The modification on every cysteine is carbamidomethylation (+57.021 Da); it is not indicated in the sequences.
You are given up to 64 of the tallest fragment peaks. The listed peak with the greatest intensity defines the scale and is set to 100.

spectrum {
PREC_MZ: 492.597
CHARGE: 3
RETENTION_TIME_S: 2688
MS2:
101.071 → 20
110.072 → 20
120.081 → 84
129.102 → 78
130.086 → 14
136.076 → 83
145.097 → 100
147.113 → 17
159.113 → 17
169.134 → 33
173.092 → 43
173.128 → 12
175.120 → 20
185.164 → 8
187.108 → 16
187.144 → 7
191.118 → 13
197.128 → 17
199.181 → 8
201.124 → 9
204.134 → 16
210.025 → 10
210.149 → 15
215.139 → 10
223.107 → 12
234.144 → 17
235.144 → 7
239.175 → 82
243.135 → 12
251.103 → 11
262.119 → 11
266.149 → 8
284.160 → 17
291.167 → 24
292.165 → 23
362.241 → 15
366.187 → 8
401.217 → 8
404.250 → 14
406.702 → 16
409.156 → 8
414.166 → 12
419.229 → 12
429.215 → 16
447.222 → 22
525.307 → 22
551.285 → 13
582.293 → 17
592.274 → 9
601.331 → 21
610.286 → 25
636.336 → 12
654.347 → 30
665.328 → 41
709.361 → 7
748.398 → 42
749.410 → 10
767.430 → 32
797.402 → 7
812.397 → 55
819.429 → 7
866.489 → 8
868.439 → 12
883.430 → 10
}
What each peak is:
ion	m/z
y1-H2O	129.102
y1-NH3	130.086
imm(Y)	136.076
y1	147.113
a2	169.134
b2	197.128
y2	234.144
b3-H2O	266.149
b3	284.160
y3	362.241
internal SYY	414.166
a4	419.229
b4-H2O	429.215
b4	447.222
y4	525.307
a5	582.293
b5-H2O	592.274
b5	610.286
y5-H2O	636.336
y5	654.347
b6	709.361
y6-H2O	749.410
y6	767.430
y7	866.489
Sequence: PVSYYVIEYKSK
Estimated confidence: 99%
Modified residues: none; Elemental formula: C71H106N14O20; Calculated mass: 1474.7708 Da; Cleavages seen: 10 of 11; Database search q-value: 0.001; Observed mass: 1474.769 Da; Termini: one end was not made by the enzyme; Stretches of unproven order: P1-V2

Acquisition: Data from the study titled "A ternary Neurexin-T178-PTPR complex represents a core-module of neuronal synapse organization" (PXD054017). The study covers Mus musculus and Rattus norvegicus. Protease: trypsin.